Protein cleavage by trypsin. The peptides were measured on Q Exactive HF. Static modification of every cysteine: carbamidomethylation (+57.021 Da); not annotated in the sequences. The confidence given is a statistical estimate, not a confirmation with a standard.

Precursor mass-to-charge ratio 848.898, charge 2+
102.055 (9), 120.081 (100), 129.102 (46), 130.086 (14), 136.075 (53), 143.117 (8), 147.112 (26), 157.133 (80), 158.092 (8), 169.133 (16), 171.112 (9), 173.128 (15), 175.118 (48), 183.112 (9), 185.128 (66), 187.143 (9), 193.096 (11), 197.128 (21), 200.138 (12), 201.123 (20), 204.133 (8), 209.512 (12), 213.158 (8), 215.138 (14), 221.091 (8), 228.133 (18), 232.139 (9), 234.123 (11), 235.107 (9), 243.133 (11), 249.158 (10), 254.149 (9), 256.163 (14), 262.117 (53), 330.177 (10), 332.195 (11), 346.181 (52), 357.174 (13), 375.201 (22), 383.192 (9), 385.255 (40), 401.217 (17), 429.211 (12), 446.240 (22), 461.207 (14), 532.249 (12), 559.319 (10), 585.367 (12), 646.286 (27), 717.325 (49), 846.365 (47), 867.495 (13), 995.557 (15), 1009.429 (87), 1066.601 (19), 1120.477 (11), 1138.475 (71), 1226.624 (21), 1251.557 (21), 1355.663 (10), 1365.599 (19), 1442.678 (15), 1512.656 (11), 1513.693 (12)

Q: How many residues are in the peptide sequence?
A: 15 residues long.

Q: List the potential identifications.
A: AIFNLEYEANADNGR
Confidence in the match: 0.99
Not ruled out: none in contention

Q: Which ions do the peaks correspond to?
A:
102.06  imm(E)
120.08  imm(F)
136.08  imm(Y)
157.13  a2
158.09  y1-NH3
175.12  y1
185.13  b2
200.14  internal NL-CO
215.14  internal LE-CO
228.13  internal NL
232.14  y2
234.12  internal FN-CO
243.13  internal LE
262.12  internal FN
332.20  b3
346.18  y3
357.17  internal NLE
375.20  internal IFN
429.21  b4-NH3
446.24  b4
461.21  y4
532.25  y5
559.32  b5
646.29  y6
717.33  y7
846.37  y8
1009.43  y9
1138.48  y10
1251.56  y11
1365.60  y12
1512.66  y13